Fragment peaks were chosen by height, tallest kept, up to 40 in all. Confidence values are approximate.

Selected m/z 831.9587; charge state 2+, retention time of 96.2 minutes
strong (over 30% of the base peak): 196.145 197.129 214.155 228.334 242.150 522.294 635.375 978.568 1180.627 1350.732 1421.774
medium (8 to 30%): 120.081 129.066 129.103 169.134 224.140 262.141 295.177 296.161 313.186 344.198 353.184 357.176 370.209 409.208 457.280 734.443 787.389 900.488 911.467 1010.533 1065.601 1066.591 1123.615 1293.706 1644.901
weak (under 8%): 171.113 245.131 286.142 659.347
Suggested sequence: QIAGLDSPFVLLFDK, probability 99%
Chemical formula: C79H123N17O22
Calculated monoisotopic mass: 1661.9029 Da
Order not fixed by the main ion series: Q1-I2, P8-F9, D14-K15
What each peak is: {"a2": 214.155, "y8": 978.568, "y5": 635.375, "y10": 1180.627, "y13": 1421.774, "b2": 242.150, "y12": 1350.732, "y4": 522.294, "y3": 409.208, "b3-NH3": 296.161, "b4-NH3": 353.184, "y9": 1065.601, "AG internal": 129.066, "y2": 262.141, "b2-H2O": 224.140, "b3": 313.186, "b10-H2O": 1010.533, "b11-H2O": 1123.615, "y6": 734.443, "PFV internal": 344.198, "b4": 370.209, "b3-H2O": 295.177, "imm F": 120.081, "PFVL internal": 457.280, "y1-H2O": 129.103, "b9-H2O": 911.467, "AGLD internal": 357.176, "y11": 1293.706, "PF internal": 245.131, "GLD internal": 286.142, "GL internal": 171.113}

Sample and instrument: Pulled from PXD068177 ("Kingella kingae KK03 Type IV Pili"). Source organism: Kingella kingae PYKK081. Sample conditions: strain: KK03; genotype: wild type; material: purified type IV pili; medium: chocolate agar. Cleaved with trypsin. The instrument used was Orbitrap Exploris 480.